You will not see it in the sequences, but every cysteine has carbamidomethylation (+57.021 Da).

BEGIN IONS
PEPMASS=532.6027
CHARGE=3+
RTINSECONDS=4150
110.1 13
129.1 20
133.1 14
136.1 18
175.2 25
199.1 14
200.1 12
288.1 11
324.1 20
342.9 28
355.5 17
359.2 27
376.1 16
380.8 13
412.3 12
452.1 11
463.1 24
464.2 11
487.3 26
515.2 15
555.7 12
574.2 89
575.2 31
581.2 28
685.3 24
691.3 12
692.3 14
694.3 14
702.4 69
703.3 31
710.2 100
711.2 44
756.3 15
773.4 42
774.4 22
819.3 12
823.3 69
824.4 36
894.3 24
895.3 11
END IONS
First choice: HWQEELAQSQALR
Probability: 99%
PTMs: none
Calculated mass: 1594.7852 Da
Precursor mass error: +0.7 ppm
Matched intensity: 77%
Protein's organism: Mus musculus
Neutral mass: 1594.786 Da
Residues whose order the peaks leave open: H1-W2
Fragment annotation: b5 = 710.2 | y5 = 574.2 | b6 = 823.3 | y6 = 702.4 | b5 13C = 711.2 | y7 = 773.4 | b6 13C = 824.4 | y5 13C = 575.2 | y6 13C = 703.3 | b4 = 581.2 | y3 = 359.2 | y4 = 487.3 | y1 = 175.2 | y6-NH3 = 685.3 | b7 = 894.3 | y7 13C = 774.4 | b2 = 324.1 | y7-NH3 = 756.3 | b5-H2O = 692.3 | Imm-H = 110.1 | b9(2+) = 555.7 | b6(2+) = 412.3 | y2 = 288.1 | b3 = 452.1 | b7 13C = 895.3

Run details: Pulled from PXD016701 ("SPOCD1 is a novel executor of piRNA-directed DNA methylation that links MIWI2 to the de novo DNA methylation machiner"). The sample under study is from Mus musculus. The sample: material: foetal testis; time: embryonic day 16.5; genotype: Spocd1 HA-tagged (Spocd1HA/+); treatment: benzonase; extract: anti-HA immunoprecipitation. Digested with trypsin. The measurements used Orbitrap Fusion Lumos as the mass spectrometer and HCD for fragmentation. Expect fragment mass errors of up to 0.5 m/z.